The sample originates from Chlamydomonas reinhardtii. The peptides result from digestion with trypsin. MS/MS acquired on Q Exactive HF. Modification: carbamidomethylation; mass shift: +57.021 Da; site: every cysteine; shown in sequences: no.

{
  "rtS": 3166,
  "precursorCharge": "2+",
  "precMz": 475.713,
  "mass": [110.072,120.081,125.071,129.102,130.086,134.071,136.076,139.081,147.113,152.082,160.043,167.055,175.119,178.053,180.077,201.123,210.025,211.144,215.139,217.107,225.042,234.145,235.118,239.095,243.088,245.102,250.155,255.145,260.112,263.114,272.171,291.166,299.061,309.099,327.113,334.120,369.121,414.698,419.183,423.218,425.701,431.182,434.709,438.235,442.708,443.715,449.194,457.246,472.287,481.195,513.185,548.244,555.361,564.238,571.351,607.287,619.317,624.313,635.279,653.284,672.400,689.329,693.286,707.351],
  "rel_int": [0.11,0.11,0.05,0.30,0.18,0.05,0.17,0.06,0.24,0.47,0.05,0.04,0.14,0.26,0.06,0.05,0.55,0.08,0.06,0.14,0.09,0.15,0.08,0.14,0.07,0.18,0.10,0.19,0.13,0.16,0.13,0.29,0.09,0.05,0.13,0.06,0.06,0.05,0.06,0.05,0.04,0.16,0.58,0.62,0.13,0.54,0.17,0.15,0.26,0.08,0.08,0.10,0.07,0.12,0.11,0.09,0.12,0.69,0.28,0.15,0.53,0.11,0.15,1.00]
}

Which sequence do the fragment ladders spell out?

Taking the precursor at m/z 475.713 with its charge of 2+, we get a neutral mass of 949.411 Da.

The y series goes from the C-terminus, and its starting value is water plus a proton (19.018):
y1 147.113: +128.095 = K
y2 234.145: +87.032 = S
y3 291.166: +57.021 = G
y4 438.235: +147.069 = F
y5 624.313: +186.078 = W
Last y -> MH+ (whole peptide): 326.11 = residues not identified by this step

Stepping through the b ions from the N-terminus, beginning from a proton (1.007):
b1 180.077: +179.070 = H with the terminal +42.01
b2 327.113: +147.036 = M(+15.99)
b3 513.185: +186.072 = W

The matched peptide reads (ac)-HM(ox)WFGSK and has a calculated mass of 949.412 Da.

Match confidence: good, 90%
Explained peaks: 147.113 [y1], 234.145 [y2], 291.166 [y3], 438.235 [y4], 624.313 [y5], 180.077 [b1], 327.113 [b2], 513.185 [b3], 129.102 [y1-H2O], 130.086 [y1-NH3], 607.287 [y5-NH3], 707.351 [y6-CH4SO], 263.114 [b2-CH4SO], 309.099 [b2-H2O], 449.194 [b3-CH4SO], 653.284 [b5-CH4SO], 152.082 [a1], 443.715 [prec-CH4SO++], 110.072 [imm(H)], 120.081 [imm(F)]